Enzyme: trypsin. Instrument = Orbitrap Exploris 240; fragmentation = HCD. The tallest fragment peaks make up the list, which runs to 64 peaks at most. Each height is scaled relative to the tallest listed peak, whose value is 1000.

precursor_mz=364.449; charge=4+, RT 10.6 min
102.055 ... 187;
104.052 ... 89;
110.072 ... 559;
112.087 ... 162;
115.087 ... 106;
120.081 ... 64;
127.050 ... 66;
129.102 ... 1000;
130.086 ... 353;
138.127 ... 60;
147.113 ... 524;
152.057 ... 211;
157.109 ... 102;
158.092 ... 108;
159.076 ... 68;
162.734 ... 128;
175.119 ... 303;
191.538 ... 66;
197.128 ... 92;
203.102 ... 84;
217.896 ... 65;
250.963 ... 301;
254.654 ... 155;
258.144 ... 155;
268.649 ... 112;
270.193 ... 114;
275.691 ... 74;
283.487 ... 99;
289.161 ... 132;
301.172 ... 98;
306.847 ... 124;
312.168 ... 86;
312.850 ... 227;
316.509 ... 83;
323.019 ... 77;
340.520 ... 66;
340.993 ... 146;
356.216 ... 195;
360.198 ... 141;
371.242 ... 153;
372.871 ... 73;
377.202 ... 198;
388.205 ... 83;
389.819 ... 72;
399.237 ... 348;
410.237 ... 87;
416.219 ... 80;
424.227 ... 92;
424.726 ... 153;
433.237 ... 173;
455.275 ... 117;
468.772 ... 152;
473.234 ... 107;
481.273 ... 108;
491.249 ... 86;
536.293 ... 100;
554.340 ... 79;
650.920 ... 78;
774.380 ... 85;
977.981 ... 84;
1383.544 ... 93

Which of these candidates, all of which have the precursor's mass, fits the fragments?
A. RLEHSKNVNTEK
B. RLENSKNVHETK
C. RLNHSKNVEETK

It's A: RLEHSKNVNTEK.

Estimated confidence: high, 99%
Ion assignments:
y1-18: 129.10
immonium H: 110.07
y1: 147.11
y1-17: 130.09
b3: 399.24
y3: 377.20
immonium E: 102.06
b7^2+: 433.24
immonium R-17: 112.09
y2-18: 258.14
a3: 371.24
b7-17^2+: 424.73
b9^3+: 360.20
b7^3+: 289.16
b2: 270.19
b4^2+: 268.65
y4-18: 473.23
b4: 536.29
b7-18^2+: 424.23
b5^2+: 312.17
y4: 491.25